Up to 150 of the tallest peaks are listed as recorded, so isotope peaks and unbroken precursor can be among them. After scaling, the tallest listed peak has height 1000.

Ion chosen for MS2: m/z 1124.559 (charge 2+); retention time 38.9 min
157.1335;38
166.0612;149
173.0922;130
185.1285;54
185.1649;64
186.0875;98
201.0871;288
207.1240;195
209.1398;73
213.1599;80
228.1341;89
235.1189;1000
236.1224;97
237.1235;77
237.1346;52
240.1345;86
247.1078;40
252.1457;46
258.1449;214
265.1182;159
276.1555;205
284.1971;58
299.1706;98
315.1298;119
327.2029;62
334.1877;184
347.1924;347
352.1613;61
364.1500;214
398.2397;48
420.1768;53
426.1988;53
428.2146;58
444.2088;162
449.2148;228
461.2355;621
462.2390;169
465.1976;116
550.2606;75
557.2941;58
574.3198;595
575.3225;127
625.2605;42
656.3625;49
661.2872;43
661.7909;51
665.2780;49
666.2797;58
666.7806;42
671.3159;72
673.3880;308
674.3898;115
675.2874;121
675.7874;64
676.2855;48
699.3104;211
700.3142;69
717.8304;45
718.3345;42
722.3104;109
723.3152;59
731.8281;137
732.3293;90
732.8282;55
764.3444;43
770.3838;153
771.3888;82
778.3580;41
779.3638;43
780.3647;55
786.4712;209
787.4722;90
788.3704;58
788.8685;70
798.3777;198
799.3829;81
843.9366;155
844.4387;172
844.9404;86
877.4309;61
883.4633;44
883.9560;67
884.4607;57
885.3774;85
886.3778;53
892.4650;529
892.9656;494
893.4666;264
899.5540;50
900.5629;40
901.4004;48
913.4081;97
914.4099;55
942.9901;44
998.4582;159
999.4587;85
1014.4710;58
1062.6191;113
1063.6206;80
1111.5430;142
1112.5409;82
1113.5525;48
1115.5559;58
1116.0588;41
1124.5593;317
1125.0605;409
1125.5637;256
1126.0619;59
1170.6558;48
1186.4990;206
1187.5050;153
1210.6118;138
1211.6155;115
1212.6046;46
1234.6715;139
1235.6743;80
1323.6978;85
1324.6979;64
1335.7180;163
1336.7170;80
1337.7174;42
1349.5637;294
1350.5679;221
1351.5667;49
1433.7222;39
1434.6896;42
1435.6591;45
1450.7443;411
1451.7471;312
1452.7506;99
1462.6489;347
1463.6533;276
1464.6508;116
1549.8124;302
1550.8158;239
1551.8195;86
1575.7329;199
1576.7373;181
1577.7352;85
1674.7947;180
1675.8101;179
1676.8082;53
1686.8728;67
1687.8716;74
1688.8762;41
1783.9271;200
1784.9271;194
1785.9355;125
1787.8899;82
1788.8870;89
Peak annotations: 173.0922 a2, 185.1649 IV-CO internal, 186.0875 NA internal, 201.0871 b2, 207.1240 PH-CO internal, 209.1398 HV-CO internal, 213.1599 IV internal, 228.1341 IN internal, 235.1189 PH internal, 236.1224 PH internal M+1, 237.1235 YT-CO internal, 237.1346 HV internal, 247.1078 YT-H2O internal, 258.1449 y2-H2O, 265.1182 YT internal, 276.1555 y2, 299.1706 INA internal, 315.1298 NAE internal, 327.2029 VIN internal, 334.1877 PHV internal, 347.1924 y3, 352.1613 HVD internal, 364.1500 b3, 398.2397 VINA internal, 428.2146 INAE internal, 444.2088 y4-NH3, 449.2148 PHVD internal, 461.2355 y4, 462.2390 y4 M+1, 465.1976 b4, 550.2606 PHVDT internal, 557.2941 y5-NH3, 574.3198 y5, 575.3225 y5 M+1, 656.3625 y6-NH3, 666.2797 b12-H2O^2, 666.7806 b12-H2O^2 M+1, 671.3159 a6, 673.3880 y6, 674.3898 y6 M+1, 675.2874 b12^2, 675.7874 b12^2 M+1, 676.2855 b12^2 M+2, 699.3104 b6, 700.3142 b6 M+1, 731.8281 b13^2, 732.3293 b13^2 M+1, 732.8282 b13^2 M+2, 770.3838 a7, 771.3888 a7 M+1, 779.3638 b14-H2O^2, 780.3647 b7-H2O, 786.4712 y7, 787.4722 y7 M+1, 788.3704 b14^2, 788.8685 b14^2 M+1, 798.3777 b7, 799.3829 b7 M+1, 843.9366 y15^2, 844.4387 y15^2 M+1, 844.9404 y15^2 M+2, 883.4633 y16-H2O^2, 883.9560 y16-NH3^2, 884.4607 y16-NH3^2 M+1, 892.4650 y16^2, 892.9656 y16^2 M+1, 893.4666 y16^2 M+2, 899.5540 y8, 900.5629 y8 M+1, 913.4081 b8, 914.4099 b8 M+1, 942.9901 y17^2, 1062.6191 y9, 1063.6206 y9 M+1, 1115.5559 p-H2O^2, 1116.0588 p-H2O^2 M+1, 1124.5593 p^2, 1125.0605 p^2 M+1, 1125.5637 p^2 M+2, 1126.0619 p^2 M+3, 1186.4990 b11, 1187.5050 b11 M+1, 1234.6715 y11, 1235.6743 y11 M+1, 1335.7180 y12, 1336.7170 y12 M+1, 1337.7174 y12 M+2, 1349.5637 b12, 1350.5679 b12 M+1, 1351.5667 b12 M+2, 1433.7222 y13-NH3, 1450.7443 y13, 1451.7471 y13 M+1, 1452.7506 y13 M+2, 1462.6489 b13, 1463.6533 b13 M+1, 1464.6508 b13 M+2, 1549.8124 y14, 1550.8158 y14 M+1, 1551.8195 y14 M+2, 1575.7329 b14, 1576.7373 b14 M+1, 1577.7352 b14 M+2, 1674.7947 b15, 1675.8101 b15 M+1, 1676.8082 b15 M+2, 1686.8728 y15, 1687.8716 y15 M+1, 1688.8762 y15 M+2, 1783.9271 y16, 1784.9271 y16 M+1, 1785.9355 y16 M+2, 1787.8899 b16, 1788.8870 b16 M+1
Interpretation: AEYTPHVDTGDYIIVINAEK
Est. probability: 99%
Theoretical neutral mass: 2247.1059 Da
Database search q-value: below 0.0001
From protein: Large ribosomal subunit protein uL13 (rplM, B6ELJ5)
Position in protein: 42-61
Taxon: Aliivibrio salmonicida
Neutral mass: 2247.103 Da
Residues whose order the peaks leave open: A1-E2, G10-D11, E19-K20

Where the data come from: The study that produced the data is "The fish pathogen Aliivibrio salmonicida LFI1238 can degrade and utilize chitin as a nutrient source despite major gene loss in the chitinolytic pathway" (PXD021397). Sampled organism(s): Aliivibrio salmonicida LFI1238. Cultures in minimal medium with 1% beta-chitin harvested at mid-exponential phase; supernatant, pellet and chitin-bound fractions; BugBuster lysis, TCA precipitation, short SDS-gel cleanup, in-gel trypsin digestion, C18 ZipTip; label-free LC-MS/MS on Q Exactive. Recorded for this sample: strain: LFI1238; medium: minimal medium with 1% beta-chitin as sole carbon source; time: mid-exponential phase. Enzyme used for proteolysis: trypsin. MS2 spectra: HCD, acquired on Q Exactive.